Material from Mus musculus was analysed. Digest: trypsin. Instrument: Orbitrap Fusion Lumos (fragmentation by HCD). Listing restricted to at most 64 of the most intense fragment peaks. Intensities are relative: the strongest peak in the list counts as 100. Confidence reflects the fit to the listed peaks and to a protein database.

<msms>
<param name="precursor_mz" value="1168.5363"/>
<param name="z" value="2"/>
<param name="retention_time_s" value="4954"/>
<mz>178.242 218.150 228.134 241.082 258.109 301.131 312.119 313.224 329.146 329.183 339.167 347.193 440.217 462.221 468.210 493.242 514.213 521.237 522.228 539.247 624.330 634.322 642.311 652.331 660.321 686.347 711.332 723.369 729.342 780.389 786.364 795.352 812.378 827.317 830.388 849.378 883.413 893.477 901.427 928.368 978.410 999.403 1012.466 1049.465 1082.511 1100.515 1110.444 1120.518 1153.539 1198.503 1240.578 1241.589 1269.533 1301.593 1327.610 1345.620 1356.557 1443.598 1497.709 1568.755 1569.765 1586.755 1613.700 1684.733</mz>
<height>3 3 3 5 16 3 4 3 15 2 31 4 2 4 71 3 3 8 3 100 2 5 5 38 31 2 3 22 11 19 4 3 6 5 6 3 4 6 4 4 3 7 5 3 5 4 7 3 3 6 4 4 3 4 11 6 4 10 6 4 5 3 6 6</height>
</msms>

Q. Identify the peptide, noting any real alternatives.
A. [Gln->pyro-Glu]-QVQEAIAGISSAAQATS[Phospho]PTDEAK, probability 0.99

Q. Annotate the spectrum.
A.
- 218.15: y2
- 228.13: VQ internal
- 258.11: QE internal
- 329.15: QEA internal
- 329.18: y3-18
- 339.17: b3
- 347.19: y3
- 440.22: a4
- 462.22: y4
- 468.21: b4
- 514.21: PTDEA internal
- 521.24: b5-18
- 539.25: b5
- 634.32: b6-18
- 642.31: y6-18
- 652.33: b6
- 660.32: y6
- 723.37: b7
- 729.34: y7-98
- 780.39: b8
- 827.32: y7
- 830.39: y8-98
- 893.48: b9
- 901.43: y9-98
- 928.37: y8
- 999.40: y9
- 1100.52: y11-98
- 1110.44: y10-17
- 1198.50: y11
- 1269.53: y12
- 1345.62: y14-98
- 1356.56: y13
- 1443.60: y14
- 1586.76: y17-98
- 1613.70: y16
- 1684.73: y17